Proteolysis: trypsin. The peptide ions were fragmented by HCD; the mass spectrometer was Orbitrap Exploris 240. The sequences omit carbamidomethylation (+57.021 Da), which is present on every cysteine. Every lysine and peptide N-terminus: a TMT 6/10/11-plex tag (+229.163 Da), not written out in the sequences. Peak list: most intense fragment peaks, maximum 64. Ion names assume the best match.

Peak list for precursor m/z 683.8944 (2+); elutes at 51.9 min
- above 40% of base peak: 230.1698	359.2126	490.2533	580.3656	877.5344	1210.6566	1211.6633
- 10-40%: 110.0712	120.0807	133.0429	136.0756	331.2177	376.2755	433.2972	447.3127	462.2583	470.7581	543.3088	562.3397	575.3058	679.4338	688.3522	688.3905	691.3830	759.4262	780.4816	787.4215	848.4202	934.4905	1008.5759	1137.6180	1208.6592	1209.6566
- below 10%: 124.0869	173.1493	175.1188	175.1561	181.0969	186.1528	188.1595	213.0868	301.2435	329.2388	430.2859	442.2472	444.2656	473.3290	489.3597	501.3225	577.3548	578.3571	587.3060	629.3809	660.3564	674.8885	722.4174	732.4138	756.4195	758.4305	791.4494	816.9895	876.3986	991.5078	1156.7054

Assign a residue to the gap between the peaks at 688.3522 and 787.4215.
The residue matching the gap of 99.0693 is valine (V), residue mass 99.0684.

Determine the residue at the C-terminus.
K (lysine).

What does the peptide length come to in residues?
Peptide length = 8 residues.

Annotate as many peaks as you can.
m/z 230.1698: intact tag
m/z 359.2126: b1+
m/z 877.5344: y6+
m/z 490.2533: b2+
m/z 580.3656: y3+
m/z 376.2755: y1+
m/z 433.2972: y2+
m/z 331.2177: a1+
m/z 1008.5759: y7+
m/z 462.2583: a2+
m/z 787.4215: b5+
m/z 688.3522: b4+
m/z 679.4338: y4+
m/z 759.4262: a5+
m/z 120.0807: immonium F
m/z 934.4905: b6+
m/z 780.4816: y5+
m/z 674.8885: precursor-H2O++
m/z 587.3060: b3+
m/z 991.5078: b7+
m/z 660.3564: a4+

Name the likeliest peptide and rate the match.
#1 EMPTVFGK (0.99)
Likely also present: DVMICPDTSLEDAK (3+, m/z 684.68): b2+ 444.2656, y2+ 447.3127, y3+ 562.3397, b3+ 575.3058, b4+ 688.3905, y4+ 691.3830, b5+ 848.4202